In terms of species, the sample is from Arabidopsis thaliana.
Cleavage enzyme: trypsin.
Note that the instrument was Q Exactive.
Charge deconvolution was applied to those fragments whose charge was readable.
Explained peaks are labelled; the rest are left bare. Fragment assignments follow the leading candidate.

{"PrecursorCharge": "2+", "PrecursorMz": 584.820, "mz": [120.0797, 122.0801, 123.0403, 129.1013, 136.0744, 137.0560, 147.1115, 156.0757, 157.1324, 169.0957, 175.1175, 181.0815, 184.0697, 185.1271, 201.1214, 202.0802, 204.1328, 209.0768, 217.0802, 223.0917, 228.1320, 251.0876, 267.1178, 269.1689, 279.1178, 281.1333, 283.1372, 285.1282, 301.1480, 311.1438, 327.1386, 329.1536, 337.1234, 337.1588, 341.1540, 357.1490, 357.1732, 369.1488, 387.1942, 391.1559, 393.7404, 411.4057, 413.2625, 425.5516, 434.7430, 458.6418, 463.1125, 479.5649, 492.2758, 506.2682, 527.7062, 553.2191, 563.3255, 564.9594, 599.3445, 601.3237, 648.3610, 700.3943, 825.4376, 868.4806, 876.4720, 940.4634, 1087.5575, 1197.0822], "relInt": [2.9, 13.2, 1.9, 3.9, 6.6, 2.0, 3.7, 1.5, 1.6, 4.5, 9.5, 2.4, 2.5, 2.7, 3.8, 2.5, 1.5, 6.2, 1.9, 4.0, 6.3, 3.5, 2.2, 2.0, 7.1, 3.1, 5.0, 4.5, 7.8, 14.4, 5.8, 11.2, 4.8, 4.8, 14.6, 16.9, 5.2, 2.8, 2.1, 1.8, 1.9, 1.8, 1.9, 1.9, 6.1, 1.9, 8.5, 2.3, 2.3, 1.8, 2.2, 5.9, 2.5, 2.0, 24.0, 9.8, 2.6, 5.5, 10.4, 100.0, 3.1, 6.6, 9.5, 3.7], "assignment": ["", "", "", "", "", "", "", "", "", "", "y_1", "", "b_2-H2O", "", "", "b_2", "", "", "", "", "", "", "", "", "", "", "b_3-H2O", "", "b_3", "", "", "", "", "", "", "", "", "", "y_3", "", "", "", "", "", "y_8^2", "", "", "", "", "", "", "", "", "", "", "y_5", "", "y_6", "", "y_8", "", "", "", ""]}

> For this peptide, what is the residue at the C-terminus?
It is arginine (R).

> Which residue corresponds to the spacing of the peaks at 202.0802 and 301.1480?
The separation is 99.0678, consistent with valine (V) at residue mass 99.0684.

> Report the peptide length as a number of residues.
It contains 11 residues.

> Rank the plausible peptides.
NSVPAVTLPDR - 99%

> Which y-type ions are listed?
y1, y3, y5, y6 and y8.

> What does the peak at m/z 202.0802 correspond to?
The annotation at m/z 202.0802 is b_2, which stands for the first 2 residues (NS), charge 1+.